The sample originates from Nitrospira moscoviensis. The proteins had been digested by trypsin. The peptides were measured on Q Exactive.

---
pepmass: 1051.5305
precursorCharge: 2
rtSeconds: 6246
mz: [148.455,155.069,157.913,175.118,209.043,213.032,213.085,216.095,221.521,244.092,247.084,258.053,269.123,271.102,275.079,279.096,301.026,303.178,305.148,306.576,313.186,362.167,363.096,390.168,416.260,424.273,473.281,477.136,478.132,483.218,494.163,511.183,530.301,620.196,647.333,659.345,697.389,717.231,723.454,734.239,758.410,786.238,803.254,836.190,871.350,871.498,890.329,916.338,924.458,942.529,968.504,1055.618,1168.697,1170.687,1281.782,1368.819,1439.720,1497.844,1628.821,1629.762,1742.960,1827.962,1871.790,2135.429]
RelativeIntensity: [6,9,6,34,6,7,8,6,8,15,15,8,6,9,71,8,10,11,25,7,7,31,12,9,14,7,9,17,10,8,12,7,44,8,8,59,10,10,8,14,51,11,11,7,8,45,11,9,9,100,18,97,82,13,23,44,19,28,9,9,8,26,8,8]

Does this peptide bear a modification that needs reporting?
The answer is yes: carbamidomethylation on C2.

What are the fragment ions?
175.12: y1 +R
303.18: y2 +Q
416.26: y3 +L
530.30: y4 +N
659.35: y5 +E
758.41: y6 +V
871.50: y7 +L
942.53: y8 +A
1055.62: y9 +L
1168.70: y10 +L
1281.78: y11 +L
1368.82: y12 +S
1497.84: y13 +E
1827.96: y16 +SDQ
275.08: b2 +NC[Carbamidomethyl]
477.14: b4 +SD
734.24: b6 +QE
258.05: b2-NH3
803.25: b7-H2O
916.34: b8-H2O
247.08: a2
216.10: int(DQ-CO)
244.09: int(DQ)
363.10: int(C[Carbamidomethyl]SD)

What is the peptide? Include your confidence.
NC[Carbamidomethyl]SDQESLLLALVENLQR (prob. 0.99)